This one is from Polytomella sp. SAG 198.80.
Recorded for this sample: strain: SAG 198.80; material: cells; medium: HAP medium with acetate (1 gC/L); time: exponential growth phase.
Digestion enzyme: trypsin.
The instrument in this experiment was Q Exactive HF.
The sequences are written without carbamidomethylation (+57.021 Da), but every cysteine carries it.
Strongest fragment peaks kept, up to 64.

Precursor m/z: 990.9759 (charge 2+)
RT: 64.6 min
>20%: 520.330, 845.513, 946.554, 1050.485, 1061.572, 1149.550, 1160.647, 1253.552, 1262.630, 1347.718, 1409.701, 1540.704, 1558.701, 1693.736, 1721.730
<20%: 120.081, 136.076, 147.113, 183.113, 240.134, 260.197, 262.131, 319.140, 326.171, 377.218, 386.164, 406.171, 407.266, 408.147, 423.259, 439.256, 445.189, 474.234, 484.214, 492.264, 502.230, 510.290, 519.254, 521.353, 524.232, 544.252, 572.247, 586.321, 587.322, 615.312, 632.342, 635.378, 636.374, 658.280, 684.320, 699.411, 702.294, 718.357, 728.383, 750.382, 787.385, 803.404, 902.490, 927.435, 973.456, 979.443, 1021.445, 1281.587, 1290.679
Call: VGNDWFLVANDFASYLK, carrying a sodium ion in place of a proton (+21.982 Da) at an undetermined site
Confidence: 0.90
Fragment assignments: 120.08 [imm. F] | 136.08 [imm. Y] | 147.11 [y1+] | 260.20 [y2+] | 386.16 [b4+] | 423.26 [y3+] | 510.29 [y4+] | 544.25 [a5+] | 572.25 [b5+] | 702.29 [b6-NH3+] | 979.44 [y8+] | 1050.49 [y9+] | 1149.55 [y10+] | 1253.55 [b11+] | 1262.63 [y11+] | 1409.70 [y12+] | 1558.70 [b14+]